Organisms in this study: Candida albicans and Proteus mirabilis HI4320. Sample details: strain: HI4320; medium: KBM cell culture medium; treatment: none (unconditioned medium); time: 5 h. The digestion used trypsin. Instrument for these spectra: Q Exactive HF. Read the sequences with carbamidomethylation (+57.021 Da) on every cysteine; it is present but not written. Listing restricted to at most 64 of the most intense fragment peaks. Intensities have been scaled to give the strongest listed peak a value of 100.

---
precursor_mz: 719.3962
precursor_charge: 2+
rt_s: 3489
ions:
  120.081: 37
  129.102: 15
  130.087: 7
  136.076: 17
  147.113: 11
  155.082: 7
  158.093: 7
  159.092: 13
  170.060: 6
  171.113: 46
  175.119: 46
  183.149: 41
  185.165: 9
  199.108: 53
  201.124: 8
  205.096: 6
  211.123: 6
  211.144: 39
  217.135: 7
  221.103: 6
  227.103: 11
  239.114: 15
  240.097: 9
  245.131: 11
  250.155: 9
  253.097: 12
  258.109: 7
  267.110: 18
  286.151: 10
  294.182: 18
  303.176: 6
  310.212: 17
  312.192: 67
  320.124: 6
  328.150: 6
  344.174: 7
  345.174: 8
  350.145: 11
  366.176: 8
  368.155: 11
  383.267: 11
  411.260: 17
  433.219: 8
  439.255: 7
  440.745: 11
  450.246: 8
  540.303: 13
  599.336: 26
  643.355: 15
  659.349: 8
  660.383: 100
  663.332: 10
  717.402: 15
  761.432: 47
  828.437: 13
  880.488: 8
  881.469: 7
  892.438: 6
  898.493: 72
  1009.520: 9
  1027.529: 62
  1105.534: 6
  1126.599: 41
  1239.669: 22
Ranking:
1. TPIVEHTPLFQR (0.99)
Mods: none; Formula: C66H104N18O18; Monoisotopic mass: 1436.7776 Da; Precursor mass error: +0.2 ppm; Matched intensity: 75%; Backbone bonds with an ion: 9 of 11; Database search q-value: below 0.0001; Order taken from the database: T1-P2, P8-L9
Fragment annotation: 120.081 Imm-F, 158.093 y1-NH3, 171.113 a2, 175.119 y1, 183.149 int. PI-CO, 199.108 b2, 211.144 int. PI, 221.103 int. HT-H2O, 239.114 int. HT, 267.110 int. EH, 286.151 y2-NH3, 294.182 b3-H2O, 303.176 y2, 310.212 int. PIV, 312.192 b3, 350.145 int. EHT-H2O, 366.176 int. VEH, 368.155 int. EHT, 383.267 a4, 411.260 b4, 433.219 y3-NH3, 439.255 int. PIVE, 440.745 y7-H2O++, 450.246 y3, 540.303 b5, 643.355 y5-NH3, 659.349 b6-H2O, 660.383 y5, 761.432 y6, 880.488 y7-H2O, 881.469 y7-NH3, 898.493 y7, 1009.520 y8-H2O, 1027.529 y8, 1126.599 y9